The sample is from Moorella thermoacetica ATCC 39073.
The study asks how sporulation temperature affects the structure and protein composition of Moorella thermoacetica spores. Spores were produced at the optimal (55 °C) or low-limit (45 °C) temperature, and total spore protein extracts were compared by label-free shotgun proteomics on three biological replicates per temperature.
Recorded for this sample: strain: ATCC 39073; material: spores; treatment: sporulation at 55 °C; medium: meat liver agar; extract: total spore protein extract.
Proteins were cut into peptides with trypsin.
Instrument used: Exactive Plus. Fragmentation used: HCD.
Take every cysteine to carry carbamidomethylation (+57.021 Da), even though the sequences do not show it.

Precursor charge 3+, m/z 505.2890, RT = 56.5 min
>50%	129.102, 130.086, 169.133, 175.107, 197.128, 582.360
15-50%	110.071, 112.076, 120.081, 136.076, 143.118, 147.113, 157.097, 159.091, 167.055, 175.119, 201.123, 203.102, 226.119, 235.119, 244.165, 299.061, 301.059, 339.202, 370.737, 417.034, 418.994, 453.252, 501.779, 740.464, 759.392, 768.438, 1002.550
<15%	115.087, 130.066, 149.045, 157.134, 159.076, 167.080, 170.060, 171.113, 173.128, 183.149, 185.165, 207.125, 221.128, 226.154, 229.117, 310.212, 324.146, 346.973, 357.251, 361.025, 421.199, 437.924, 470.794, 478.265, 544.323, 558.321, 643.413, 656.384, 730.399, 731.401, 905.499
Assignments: 110.07 imm. H, 129.10 y(1)-18, 130.09 y(1)-17, 147.11 y(1), 159.09 imm. W, 175.11 a(2), 203.10 b(2), 226.15 y(2)-18, 244.17 y(2), 310.21 int PVI, 339.20 int PQL, 357.25 y(3), 421.20 int PHW, 437.92 y(11)^3+, 453.25 y(7)^2+, 501.78 y(8)^2+, 544.32 int PVIPH, 558.32 y(9)^2+, 582.36 y(5), 656.38 y(11)^2+, 730.40 int PVIPHW, 759.39 int PHWPQL, 768.44 y(6), 905.50 y(7), 1002.55 y(8)
Interpretation: TTPVIPHWPQLPK
Probability correct: 99%
Competing matches: -
Chemical formula: C73H112N18O17 | Mass error: -0.1 ppm | Bonds covered: 9 of 12 | Precursor neutral mass: 1512.845 Da